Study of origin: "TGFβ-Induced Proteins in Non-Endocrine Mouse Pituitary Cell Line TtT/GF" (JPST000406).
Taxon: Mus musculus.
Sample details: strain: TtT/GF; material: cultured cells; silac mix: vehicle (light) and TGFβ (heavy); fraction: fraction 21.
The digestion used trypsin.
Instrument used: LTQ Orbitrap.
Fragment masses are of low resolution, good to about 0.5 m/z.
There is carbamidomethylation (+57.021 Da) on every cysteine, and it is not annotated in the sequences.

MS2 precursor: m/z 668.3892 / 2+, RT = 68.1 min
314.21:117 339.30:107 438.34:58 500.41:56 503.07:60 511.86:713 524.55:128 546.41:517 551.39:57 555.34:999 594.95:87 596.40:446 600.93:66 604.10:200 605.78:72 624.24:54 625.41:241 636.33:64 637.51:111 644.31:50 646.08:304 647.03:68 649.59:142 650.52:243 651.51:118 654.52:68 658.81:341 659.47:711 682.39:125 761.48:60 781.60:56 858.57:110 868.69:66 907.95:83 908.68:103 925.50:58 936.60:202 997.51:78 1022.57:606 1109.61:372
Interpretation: LLSPGSVMLVSAR(+6.02)
Confidence: very strong
Modifications: a heavy SILAC label on R13
Chemical formula: C52[13C]6H104N16O17S
Theoretical neutral mass: 1334.7687 Da
Precursor error: -3.7 ppm
Bonds covered: 8 of 12
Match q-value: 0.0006
Protein match: Sepiapterin reductase (Spr, Q64105)
Position in protein: 31-43
Species: Mus musculus
Residues whose order the peaks leave open: G5-S6, S11-R13
Fragment ions:
314.21 → b3
339.30 → y3
438.34 → y4
511.86 → y10²⁺
546.41 → y11-H2O²⁺
551.39 → y5
555.34 → b6
636.33 → b7-H2O
654.52 → b7
659.47 → p-H2O²⁺
682.39 → y6
781.60 → y7
925.50 → y9
997.51 → b10
1022.57 → y10
1109.61 → y11